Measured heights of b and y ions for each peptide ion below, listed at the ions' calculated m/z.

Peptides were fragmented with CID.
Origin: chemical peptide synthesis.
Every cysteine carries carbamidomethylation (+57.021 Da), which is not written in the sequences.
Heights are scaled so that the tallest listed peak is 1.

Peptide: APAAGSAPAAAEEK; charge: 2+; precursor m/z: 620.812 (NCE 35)
169.097/0.01 <b2>
240.134/0.21 <b3>
276.155/0.06 <y2>
311.171/0.15 <b4>
358.185/0.03 <y7 2+>
368.193/0.07 <b5>
405.198/0.03 <y3>
437.219/0.12 <y9 2+>
455.225/0.08 <b6>
465.730/0.01 <y10 2+>
476.235/0.07 <y4>
501.249/0.01 <y11 2+>
526.262/0.23 <b7>
536.767/0.02 <y12 2+>
547.272/0.04 <y5>
585.293/0.62 <y13 2+>
623.315/0.01 <b8>
694.352/0.02 <b9>
715.362/1.00 <y7>
765.389/0.04 <b10>
786.399/0.37 <y8>
836.426/0.03 <b11>
873.431/0.34 <y9>
930.453/0.87 <y10>
965.469/0.09 <b12>
1001.490/0.39 <y11>
1072.527/0.29 <y12>
1094.511/0.03 <b13>
1169.580/0.01 <y13>

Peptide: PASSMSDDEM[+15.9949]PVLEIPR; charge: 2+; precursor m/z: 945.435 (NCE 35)
272.172/0.09 <y2>
343.161/0.03 <b4>
385.256/0.27 <y3>
474.202/0.08 <b5>
514.298/0.29 <y4>
550.294/0.01 <y9 2+>
561.234/0.04 <b6>
627.382/0.43 <y5>
665.321/0.05 <y11 2+>
676.261/0.15 <b7>
708.837/0.03 <y12 2+>
726.451/0.05 <y6>
774.358/0.05 <y13 2+>
791.288/0.18 <b8>
817.874/0.07 <y14 2+>
823.504/1.00 <y7>
861.390/0.04 <y15 2+>
896.908/0.06 <y16 2+>
920.330/0.11 <b9>
970.539/0.21 <y8>
1067.366/0.19 <b10>
1099.582/0.19 <y9>
1164.418/0.01 <b11>
1214.609/0.20 <y10>
1263.487/0.19 <b12>
1329.635/0.17 <y11>
1376.571/0.14 <b13>
1416.667/0.30 <y12>
1505.613/0.24 <b14>
1547.708/0.05 <y13>
1618.698/0.26 <b15>
1634.740/0.07 <y14>
1715.750/0.01 <b16>
1721.772/0.02 <y15>

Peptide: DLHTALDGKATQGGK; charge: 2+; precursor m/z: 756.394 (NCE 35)
229.118/0.01 <b2>
261.156/0.07 <y3>
345.201/0.01 <y7 2+>
366.177/0.20 <b3>
389.214/0.05 <y4>
412.201/0.01 <b8 2+>
431.225/0.02 <y9 2+>
467.225/0.15 <b4>
476.248/0.02 <b9 2+>
490.262/0.10 <y5>
523.285/0.03 <y11 2+>
538.262/0.25 <b5>
561.299/0.19 <y6>
562.291/0.03 <b11 2+>
573.809/0.08 <y12 2+>
626.320/0.09 <b12 2+>
642.339/0.82 <y13 2+>
651.346/0.29 <b6>
654.831/0.07 <b13 2+>
683.341/0.25 <b14 2+>
689.394/0.25 <y7>
698.881/0.64 <y14 2+>
746.416/1.00 <y8>
766.373/0.28 <b7>
823.394/0.04 <b8>
861.442/0.44 <y9>
951.489/0.14 <b9>
974.527/0.55 <y10>
1022.527/0.03 <b10>
1045.564/0.51 <y11>
1123.574/0.09 <b11>
1146.611/0.47 <y12>
1251.633/0.10 <b12>
1283.670/0.01 <y13>
1308.654/0.02 <b13>
1365.676/0.04 <b14>